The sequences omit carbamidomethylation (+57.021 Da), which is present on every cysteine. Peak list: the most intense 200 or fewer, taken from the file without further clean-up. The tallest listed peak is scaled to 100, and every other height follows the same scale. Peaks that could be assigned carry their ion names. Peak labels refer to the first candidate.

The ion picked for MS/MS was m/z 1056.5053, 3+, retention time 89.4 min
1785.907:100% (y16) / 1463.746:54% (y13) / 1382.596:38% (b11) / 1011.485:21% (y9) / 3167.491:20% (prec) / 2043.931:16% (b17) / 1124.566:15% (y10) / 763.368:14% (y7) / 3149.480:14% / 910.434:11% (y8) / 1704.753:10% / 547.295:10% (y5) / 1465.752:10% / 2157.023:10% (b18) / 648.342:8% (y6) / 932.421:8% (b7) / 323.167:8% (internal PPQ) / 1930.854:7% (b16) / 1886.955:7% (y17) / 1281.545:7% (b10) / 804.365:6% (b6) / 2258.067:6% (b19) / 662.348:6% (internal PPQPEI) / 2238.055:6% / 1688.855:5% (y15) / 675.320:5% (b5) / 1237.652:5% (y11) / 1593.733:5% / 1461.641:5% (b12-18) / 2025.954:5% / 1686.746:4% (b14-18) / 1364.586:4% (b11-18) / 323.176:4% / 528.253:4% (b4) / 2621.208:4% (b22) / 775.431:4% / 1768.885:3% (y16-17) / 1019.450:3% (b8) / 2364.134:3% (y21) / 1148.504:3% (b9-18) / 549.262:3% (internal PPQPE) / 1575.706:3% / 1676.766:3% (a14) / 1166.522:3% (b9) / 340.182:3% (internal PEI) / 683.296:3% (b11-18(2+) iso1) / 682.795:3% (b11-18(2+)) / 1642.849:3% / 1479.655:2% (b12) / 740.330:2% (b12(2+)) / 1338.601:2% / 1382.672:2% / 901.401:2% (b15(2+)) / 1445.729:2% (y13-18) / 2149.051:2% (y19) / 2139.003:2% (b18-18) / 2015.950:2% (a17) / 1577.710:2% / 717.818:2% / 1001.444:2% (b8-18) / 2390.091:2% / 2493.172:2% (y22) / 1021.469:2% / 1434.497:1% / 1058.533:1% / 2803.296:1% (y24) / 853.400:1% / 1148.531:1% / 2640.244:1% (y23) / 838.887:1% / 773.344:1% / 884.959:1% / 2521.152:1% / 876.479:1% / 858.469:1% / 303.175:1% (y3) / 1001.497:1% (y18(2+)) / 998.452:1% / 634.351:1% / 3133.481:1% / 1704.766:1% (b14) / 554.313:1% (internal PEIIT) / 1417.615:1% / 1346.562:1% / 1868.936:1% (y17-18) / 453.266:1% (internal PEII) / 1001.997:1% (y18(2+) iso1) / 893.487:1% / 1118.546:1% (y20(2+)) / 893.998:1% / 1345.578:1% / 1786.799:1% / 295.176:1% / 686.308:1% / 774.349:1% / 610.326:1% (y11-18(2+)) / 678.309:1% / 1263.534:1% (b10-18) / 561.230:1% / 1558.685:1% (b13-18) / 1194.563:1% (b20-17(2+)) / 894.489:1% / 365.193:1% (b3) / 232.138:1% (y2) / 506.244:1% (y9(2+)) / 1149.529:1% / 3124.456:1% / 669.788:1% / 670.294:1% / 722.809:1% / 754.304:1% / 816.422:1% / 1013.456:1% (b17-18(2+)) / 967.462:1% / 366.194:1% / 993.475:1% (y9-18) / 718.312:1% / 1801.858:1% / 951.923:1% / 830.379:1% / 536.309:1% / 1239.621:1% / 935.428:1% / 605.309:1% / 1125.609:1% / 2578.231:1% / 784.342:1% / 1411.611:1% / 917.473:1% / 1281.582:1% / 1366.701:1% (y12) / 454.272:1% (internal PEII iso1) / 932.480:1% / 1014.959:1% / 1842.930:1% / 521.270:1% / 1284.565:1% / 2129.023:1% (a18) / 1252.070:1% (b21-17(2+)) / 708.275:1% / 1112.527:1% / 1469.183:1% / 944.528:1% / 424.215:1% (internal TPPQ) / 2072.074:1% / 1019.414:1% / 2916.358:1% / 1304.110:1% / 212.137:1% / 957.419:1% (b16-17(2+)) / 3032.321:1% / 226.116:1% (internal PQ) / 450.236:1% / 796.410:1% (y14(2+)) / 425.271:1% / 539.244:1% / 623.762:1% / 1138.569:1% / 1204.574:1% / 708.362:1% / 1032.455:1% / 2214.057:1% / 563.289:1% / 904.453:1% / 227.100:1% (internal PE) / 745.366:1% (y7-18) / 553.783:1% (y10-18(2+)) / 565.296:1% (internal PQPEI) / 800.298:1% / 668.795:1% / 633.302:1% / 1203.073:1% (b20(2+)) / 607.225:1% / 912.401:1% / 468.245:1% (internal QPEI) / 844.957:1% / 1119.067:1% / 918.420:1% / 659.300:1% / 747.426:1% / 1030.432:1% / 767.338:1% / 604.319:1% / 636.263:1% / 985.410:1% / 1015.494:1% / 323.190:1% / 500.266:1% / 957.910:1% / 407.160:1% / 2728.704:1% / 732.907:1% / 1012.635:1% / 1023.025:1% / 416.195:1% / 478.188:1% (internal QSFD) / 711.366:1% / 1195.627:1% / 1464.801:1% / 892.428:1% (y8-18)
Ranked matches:
* HNLYFEQSFDTPPQPEIITFDTPFAGR, 99%
Modified residues: none
Chemical formula: C147H207N35O44
Share of listed intensity explained: 78%
Backbone bonds with an ion: 22 of 26
From protein: Biotinidase (LOC116066871, A0A8C9ZR97)
Measured neutral mass: 3166.494 Da
Residues whose order the peaks leave open: H1-L3, P23-F24, G26-R27

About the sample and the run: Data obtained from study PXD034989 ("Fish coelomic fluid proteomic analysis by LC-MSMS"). Proteolysis was carried out with trypsin. Note that the instrument was timsTOF Pro.